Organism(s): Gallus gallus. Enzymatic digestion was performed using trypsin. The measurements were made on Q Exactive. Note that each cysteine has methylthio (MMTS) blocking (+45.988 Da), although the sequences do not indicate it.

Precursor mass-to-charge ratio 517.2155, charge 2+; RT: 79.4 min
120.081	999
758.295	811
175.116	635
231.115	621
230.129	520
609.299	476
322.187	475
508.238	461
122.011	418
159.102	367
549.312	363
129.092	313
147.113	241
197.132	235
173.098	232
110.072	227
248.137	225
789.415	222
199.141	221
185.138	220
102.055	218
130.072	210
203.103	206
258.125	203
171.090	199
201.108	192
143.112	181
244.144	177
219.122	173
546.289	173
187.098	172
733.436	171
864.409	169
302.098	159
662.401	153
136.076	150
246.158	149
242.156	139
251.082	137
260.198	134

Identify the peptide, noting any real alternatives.
QFCTGEFR 99%

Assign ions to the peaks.
102.055 is imm. E | 120.081 is imm. F | 175.116 is y1 | 248.137 is a2 | 258.125 is b2-H2O | 322.187 is y2 | 609.299 is y5 | 758.295 is y6

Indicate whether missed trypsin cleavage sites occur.
Count: 0.

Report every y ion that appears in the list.
y1, y2, y5 and y6.

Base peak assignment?
The peak at m/z 120.081 is the ion imm. F, which here means the immonium ion of phenylalanine.